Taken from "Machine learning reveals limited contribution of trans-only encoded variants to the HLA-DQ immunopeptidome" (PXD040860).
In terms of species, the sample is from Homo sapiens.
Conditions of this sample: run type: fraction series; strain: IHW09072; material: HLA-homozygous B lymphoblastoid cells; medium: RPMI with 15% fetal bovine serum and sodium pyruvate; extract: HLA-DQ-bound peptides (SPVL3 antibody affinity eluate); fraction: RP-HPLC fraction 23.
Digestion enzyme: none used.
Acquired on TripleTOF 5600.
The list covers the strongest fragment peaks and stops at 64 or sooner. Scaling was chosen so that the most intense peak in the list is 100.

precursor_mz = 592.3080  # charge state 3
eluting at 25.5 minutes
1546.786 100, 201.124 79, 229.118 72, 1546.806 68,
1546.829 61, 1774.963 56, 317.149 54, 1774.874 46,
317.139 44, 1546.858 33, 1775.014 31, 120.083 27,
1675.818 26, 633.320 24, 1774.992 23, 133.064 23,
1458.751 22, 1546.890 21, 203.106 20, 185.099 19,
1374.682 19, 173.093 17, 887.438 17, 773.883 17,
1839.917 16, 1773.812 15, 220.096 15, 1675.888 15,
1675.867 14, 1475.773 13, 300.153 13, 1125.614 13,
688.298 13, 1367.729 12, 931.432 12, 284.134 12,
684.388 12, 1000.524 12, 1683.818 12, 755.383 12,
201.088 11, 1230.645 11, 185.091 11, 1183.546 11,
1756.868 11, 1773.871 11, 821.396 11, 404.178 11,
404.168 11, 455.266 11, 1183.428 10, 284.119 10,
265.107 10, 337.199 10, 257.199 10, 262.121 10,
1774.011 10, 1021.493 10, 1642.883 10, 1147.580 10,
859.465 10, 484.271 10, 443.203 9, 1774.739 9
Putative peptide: VEATLNFLKAHFSPSN (prob. 0.99)
Molecular formula: C81H123N21O24
Calculated monoisotopic mass: 1773.9050 Da
Mass error: -1.6 ppm
Intensity explained: 35%
Bonds covered: 11 of 15
Protein: Sulfhydryl oxidase 1 (QSOX1, O00391)
Protein positions: 524-539
Organism: Homo sapiens
Order taken from the database: T4-N6, K9-A10, H11-F12
Assigned peaks:
1546.786 100 n/a, 201.124 79 a2, 229.118 72 b2, 1546.806 68 y14,
1546.829 61 n/a, 1774.963 56 n/a, 317.149 54 y3, 1774.874 46 n/a,
317.139 44 n/a, 1546.858 33 n/a, 1775.014 31 n/a, 120.083 27 immonium F,
1675.818 26 n/a, 633.320 24 n/a, 1774.992 23 n/a, 133.064 23 n/a,
1458.751 22 b13, 1546.890 21 n/a, 203.106 20 n/a, 185.099 19 n/a,
1374.682 19 n/a, 173.093 17 n/a, 887.438 17 y8, 773.883 17 n/a,
1839.917 16 n/a, 1773.812 15 n/a, 220.096 15 y2, 1675.888 15 n/a,
1675.867 14 y15, 1475.773 13 y13, 300.153 13 b3, 1125.614 13 n/a,
688.298 13 y6, 1367.729 12 n/a, 931.432 12 n/a, 284.134 12 n/a,
684.388 12 n/a, 1000.524 12 y9, 1683.818 12 n/a, 755.383 12 n/a,
201.088 11 n/a, 1230.645 11 n/a, 185.091 11 n/a, 1183.546 11 n/a,
1756.868 11 n/a, 1773.871 11 n/a, 821.396 11 n/a, 404.178 11 y4,
404.168 11 n/a, 455.266 11 n/a, 1183.428 10 n/a, 284.119 10 n/a,
265.107 10 n/a, 337.199 10 int. KAH, 257.199 10 n/a, 262.121 10 n/a,
1774.011 10 n/a, 1021.493 10 n/a, 1642.883 10 b15, 1147.580 10 y10,
859.465 10 n/a, 484.271 10 int. KAHF, 443.203 9 int. AHFS, 1774.739 9 n/a